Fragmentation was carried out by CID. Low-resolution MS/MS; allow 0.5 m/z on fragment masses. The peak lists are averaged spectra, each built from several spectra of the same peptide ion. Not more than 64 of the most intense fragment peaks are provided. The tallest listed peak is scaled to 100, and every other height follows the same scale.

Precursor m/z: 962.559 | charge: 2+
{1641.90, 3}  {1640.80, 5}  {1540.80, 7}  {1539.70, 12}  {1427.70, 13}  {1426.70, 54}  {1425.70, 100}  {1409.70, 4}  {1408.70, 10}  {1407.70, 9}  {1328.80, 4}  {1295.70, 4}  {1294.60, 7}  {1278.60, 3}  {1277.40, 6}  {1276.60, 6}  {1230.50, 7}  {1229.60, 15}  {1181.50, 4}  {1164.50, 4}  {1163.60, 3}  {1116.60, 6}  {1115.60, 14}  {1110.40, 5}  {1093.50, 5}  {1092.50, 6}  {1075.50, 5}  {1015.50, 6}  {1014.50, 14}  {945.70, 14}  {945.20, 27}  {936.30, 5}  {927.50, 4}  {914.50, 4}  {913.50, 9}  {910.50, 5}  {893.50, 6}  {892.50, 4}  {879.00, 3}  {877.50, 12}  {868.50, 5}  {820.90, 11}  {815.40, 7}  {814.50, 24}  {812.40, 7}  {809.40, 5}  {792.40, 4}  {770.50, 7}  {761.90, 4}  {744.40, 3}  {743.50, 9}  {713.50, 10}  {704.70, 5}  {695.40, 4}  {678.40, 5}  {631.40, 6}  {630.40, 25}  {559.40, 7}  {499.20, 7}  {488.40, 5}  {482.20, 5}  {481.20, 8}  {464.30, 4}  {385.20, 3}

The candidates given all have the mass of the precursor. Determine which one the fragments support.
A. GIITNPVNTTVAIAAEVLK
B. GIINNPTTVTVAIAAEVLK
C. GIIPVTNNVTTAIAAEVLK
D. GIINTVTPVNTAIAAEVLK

Option: A; peptide: GIITNPVNTTVAIAAEVLK.

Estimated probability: 99%
Peak annotations: 385.20: b4+ | 481.20: b5-H2O+ | 488.40: y4+ | 499.20: b5+ | 559.40: y5+ | 630.40: y6+ | 631.40: y6+ iso1 | 678.40: b7-NH3+ | 695.40: b7+ | 713.50: y14++ | 743.50: y7+ | 744.40: y7+ iso1 | 770.50: y15++ | 792.40: b8-NH3+ | 809.40: b8+ | 814.50: y8+ | 815.40: y8+ iso1 | 820.90: y16++ | 877.50: y17++ | 892.50: b9-H2O+ | 893.50: b9-NH3+ | 910.50: b9+ | 913.50: y9+ | 914.50: y9+ iso1 | 1014.50: y10+ | 1015.50: y10+ iso1 | 1092.50: b11-H2O+ | 1110.40: b11+ | 1115.60: y11+ | 1116.60: y11+ iso1 | 1163.60: b12-H2O+ | 1164.50: b12-NH3+ | 1181.50: b12+ | 1229.60: y12+ | 1230.50: y12+ iso1 | 1276.60: b13-H2O+ | 1294.60: b13+ | 1295.70: b13+ iso1 | 1328.80: y13+ | 1407.70: y14-H2O+ | 1408.70: y14-NH3+ or a15+ | 1425.70: y14+ | 1426.70: y14+ iso1 | 1539.70: y15+ | 1540.80: y15+ iso1 | 1640.80: y16+ | 1641.90: y16+ iso1